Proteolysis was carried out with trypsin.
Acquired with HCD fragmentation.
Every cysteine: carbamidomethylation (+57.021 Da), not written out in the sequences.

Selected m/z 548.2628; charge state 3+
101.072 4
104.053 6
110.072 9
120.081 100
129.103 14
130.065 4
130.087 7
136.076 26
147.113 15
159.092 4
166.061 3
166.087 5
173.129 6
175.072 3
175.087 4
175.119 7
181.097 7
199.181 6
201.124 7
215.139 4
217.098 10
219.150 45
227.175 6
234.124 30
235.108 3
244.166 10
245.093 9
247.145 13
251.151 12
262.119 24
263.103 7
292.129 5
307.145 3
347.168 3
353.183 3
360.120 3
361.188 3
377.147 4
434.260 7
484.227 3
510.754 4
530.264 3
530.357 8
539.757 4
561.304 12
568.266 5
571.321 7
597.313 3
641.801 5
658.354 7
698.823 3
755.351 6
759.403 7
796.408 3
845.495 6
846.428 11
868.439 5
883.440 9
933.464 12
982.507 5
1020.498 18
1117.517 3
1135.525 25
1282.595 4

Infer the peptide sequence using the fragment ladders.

A precursor at m/z 548.2628 with charge 3+ means a neutral mass of 1641.767 Da.

y ions, from the C-terminus, starting at water plus a proton (19.018):
y1 147.113: +128.095 = K
y? 434.260: +287.147 = maybe M + R; order not shown
y? 571.321: +137.061 = H
y? 658.354: +87.033 = S
y? 759.403: +101.049 = T
y? 846.428: +87.025 = S
y? 933.464: +87.036 = S
y? 1020.498: +87.034 = S
y? 1135.525: +115.027 = tentatively D
y? 1282.595: +147.070 = F
Delta mass, final y ion to intact peptide (MH+): 360.18 = a gap (residues unknown)

b ladder (N-terminus first), start = proton (1.007):
b2 247.145: +246.138 = maybe F + V; order not shown
b3 361.188: +114.043 = N

These singly charged ions give only part of the sequence: <246.138>NF<115.027>SSSTSH<287.147>K.

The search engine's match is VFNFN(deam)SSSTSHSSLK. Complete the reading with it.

Gap 246.138 -> VF (246.137)
Gap 115.027 -> N(deam) (115.027)
Gap 287.147 -> SSL (287.148)
Peptide mass: 1641.763 Da (calculated).

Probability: 0.99
Annotation:
110.072 imm(H)
120.081 imm(F)
129.103 y1-18
130.087 y1-17
147.113 y1
173.129 int. SL-28
175.072 int. SS
201.124 int. SL
219.150 a2
234.124 int. FN-28
235.108 int. FN(deam)-28
247.145 b2
262.119 int. FN
263.103 int. FN(deam)
361.188 b3
377.147 int. NFN(deam)
434.260 y4
510.754 y10(2+)
568.266 y11(2+)
571.321 y5
641.801 y12(2+)
658.354 y6
698.823 y13(2+)
759.403 y7
846.428 y8
933.464 y9
1020.498 y10
1117.517 y11-18
1135.525 y11
1282.595 y12